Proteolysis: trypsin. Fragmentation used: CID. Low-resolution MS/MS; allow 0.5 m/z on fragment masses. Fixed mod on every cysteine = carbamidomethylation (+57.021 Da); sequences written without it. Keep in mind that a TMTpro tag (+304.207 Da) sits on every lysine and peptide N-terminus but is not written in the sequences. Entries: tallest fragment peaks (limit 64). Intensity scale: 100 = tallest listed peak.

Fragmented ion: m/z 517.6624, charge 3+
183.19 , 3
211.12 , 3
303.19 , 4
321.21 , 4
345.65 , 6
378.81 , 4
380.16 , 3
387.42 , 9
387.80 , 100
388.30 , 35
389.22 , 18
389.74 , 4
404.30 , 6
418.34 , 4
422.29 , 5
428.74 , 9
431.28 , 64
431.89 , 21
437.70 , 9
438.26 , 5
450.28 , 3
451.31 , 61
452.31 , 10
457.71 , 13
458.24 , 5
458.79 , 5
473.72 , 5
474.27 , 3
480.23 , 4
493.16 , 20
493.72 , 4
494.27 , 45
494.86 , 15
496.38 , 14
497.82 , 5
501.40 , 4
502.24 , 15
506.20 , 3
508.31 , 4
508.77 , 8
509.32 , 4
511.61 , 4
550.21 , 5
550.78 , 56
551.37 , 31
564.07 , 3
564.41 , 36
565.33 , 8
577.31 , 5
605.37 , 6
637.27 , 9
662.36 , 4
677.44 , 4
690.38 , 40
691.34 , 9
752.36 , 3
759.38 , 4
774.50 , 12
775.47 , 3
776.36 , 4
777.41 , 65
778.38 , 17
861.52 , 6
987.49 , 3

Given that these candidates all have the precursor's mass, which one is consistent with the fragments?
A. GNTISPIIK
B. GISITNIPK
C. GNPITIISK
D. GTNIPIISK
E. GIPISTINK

A, sequence GNTISPIIK. How many b and y ions does each candidate match? 11 for A, 5 for B, 1 for C, 5 for D and 2 for E.

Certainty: high
Peak labels: 345.65: b(4)^2+, 387.80: y(4)^2+, 428.74: b(6)-H2O^2+, 431.28: y(5)^2+, 437.70: b(6)^2+, 451.31: y(1), 452.31: y(1) M+1, 458.24: b(2)-H2O, 494.27: b(7)^2+, 550.78: b(8)^2+, 564.41: y(2), 565.33: y(2) M+1, 577.31: b(3), 677.44: y(3), 690.38: b(4), 691.34: b(4) M+1, 759.38: b(5)-H2O, 774.50: y(4), 775.47: y(4) M+1, 777.41: b(5), 778.38: b(5) M+1, 861.52: y(5), 987.49: b(7)